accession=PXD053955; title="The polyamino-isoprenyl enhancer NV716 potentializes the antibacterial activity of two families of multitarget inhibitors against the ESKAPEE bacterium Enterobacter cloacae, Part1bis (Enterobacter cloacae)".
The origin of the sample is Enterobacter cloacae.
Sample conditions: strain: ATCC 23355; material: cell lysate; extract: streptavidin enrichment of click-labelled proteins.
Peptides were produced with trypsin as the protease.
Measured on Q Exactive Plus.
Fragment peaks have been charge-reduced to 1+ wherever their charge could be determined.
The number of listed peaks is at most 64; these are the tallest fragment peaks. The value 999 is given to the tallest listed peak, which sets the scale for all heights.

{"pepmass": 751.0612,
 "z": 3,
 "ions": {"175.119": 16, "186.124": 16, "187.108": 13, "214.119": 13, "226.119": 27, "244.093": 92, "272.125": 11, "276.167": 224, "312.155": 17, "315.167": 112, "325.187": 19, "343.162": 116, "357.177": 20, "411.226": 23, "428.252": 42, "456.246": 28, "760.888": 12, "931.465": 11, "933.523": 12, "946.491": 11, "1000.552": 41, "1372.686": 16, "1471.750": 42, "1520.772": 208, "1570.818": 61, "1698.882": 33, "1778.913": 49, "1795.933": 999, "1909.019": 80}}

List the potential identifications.
  AGDVIPQVVNVVESERPADTR, 99%

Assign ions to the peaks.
[(1795.933, "y(16)"), (276.167, "y(2)"), (343.162, "b(4)"), (315.167, "a(4)"), (244.093, "b(3)"), (1909.019, "y(17)"), (1570.818, "y(14)"), (1778.913, "y(16)-NH3"), (428.252, "a(5)"), (1471.750, "y(13)"), (1698.882, "y(15)"), (456.246, "b(5)"), (226.119, "internal PQ"), (325.187, "internal PQV"), (175.119, "y(1)"), (1372.686, "y(12)"), (186.124, "internal VN-CO"), (214.119, "internal VN"), (931.465, "y(8)"), (946.491, "y(17)-NH3²⁺"), (272.125, "internal GDV")]